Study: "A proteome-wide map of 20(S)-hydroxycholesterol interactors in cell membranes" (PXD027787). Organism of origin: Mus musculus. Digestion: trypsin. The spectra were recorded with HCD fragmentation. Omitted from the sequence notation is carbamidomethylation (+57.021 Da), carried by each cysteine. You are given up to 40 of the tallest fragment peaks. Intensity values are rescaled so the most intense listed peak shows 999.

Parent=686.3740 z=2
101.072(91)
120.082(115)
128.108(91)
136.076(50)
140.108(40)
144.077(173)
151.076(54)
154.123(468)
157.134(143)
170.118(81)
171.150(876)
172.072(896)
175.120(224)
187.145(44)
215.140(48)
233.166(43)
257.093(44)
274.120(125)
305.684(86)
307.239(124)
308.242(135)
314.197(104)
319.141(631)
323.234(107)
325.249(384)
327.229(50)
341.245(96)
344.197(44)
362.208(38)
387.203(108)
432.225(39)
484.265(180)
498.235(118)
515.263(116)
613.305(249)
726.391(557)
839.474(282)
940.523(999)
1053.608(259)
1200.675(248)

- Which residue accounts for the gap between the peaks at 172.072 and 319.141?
  The gap amounts to 147.069; the matching residue is phenylalanine (F) at residue mass 147.068.

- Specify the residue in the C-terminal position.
  Arginine, R.

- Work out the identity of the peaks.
  - 940.523: y8+
- 172.072: b1+
- 319.141: b2+
- 726.391: y6+
- 839.474: y7+
- 1053.608: y9+
- 613.305: y5+
- 1200.675: y10+
- 175.120: y1+
- 484.265: y4+
- 144.077: a1+
- 515.263: b4-H2O+
- 120.082: imm F
- 101.072: imm Q
- 215.140: internal IT
- 187.145: internal IT-CO
- 344.197: internal FIT-H2O
- 432.225: b3+
- 362.208: internal FIT

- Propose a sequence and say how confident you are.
  - (carb)-QFITILEATHR	90%

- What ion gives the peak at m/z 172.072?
  What appears at m/z 172.072 is b1+, namely the first residue (Q), charge 1+.

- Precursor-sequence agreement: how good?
  We calculate m/z 686.3726, so the error is +2.0 ppm.